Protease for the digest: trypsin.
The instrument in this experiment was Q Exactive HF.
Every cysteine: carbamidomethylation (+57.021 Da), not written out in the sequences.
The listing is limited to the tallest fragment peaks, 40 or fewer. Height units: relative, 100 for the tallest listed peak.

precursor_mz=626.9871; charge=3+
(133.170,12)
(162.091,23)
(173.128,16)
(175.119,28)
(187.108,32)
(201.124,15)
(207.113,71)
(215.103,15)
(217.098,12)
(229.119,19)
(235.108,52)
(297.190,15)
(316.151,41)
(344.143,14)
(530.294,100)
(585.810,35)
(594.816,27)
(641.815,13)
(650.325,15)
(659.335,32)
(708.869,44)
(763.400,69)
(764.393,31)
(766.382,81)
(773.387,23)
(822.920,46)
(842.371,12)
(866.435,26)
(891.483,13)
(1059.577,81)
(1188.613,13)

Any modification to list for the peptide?
No modifications to list.

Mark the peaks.
internal SL-CO (173.128), y1 (175.119), internal DV-CO (187.108), internal SL (201.124), a2 (207.113), internal DV (215.103), b2-H2O (217.098), internal LD (229.119), b2 (235.108), internal PAK (297.190), internal SLD (316.151), internal DVE (344.143), y9++ (530.294), y10-H2O++ (585.810), y10++ (594.816), y11-H2O++ (650.325), y11++ (659.335), y12++ (708.869), y6 (763.400), y13++ (766.382), y14++ (822.920), y15++ (866.435), y7 (891.483), y9 (1059.577), y10 (1188.613)

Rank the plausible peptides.
FSLDVEEPAKHSNHLR, probability 99%

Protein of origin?
Nephrocystin 3-like N-terminal domain-containing protein (ASPBRDRAFT_162737, A0A1L9U5M6), residues 1964 to 1979.